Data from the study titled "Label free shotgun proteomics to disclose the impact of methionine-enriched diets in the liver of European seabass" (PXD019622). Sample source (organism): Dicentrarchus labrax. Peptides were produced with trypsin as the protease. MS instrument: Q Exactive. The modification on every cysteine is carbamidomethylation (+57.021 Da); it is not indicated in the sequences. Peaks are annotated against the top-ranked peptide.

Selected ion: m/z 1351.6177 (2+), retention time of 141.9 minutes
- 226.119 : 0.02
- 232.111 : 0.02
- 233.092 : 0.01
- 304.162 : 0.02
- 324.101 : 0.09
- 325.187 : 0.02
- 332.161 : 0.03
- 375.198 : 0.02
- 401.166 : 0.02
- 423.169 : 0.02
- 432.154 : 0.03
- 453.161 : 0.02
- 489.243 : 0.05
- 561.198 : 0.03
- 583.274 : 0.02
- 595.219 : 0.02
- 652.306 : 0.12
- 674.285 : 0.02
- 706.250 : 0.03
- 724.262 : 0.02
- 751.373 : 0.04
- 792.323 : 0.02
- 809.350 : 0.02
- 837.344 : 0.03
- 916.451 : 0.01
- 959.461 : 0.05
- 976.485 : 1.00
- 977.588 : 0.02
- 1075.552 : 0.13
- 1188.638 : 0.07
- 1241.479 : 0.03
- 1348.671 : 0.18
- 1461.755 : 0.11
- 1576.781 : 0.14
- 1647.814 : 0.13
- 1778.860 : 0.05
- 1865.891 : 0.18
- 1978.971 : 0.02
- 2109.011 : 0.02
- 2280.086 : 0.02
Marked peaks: y2 +ER (304.162); y3 +A (375.198); y4 +N (489.243); y5 +Y (652.306); y6 +V (751.373); y8 +PQ (976.485); y9 +V (1075.552); y10 +L (1188.638); y11 +C (1348.671); y12 +I (1461.755); y13 +D (1576.781); y14 +A (1647.814); y15 +M (1778.860); y16 +S (1865.891); y17 +I (1978.971); b2 +YC (324.101); b3 +V (423.169); b5 +GD (595.219); b6 +E (724.262); b7 +I (837.344); b11 (1241.479); y8-NH3 (959.461); b6-H2O (706.250); a7 (809.350); int. PQ (226.119); int. VPQ (325.187); int. VGDE (401.166); int. CVGD (432.154)
Peptide matches:
#1 YCVGDEISMADICLVPQVYNAER [confident, 99%]
Formula: C115H180N30O39S3 | Monoisotopic mass: 2701.2186 Da | Precursor mass error: +0.8 ppm | Cleavages seen: 18 of 22 | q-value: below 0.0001 | Protein's organism: Dicentrarchus labrax | Measured neutral mass: 2701.221 Da | Residues whose order the peaks leave open: Y1-C2, G4-D5, P16-Q17, E22-R23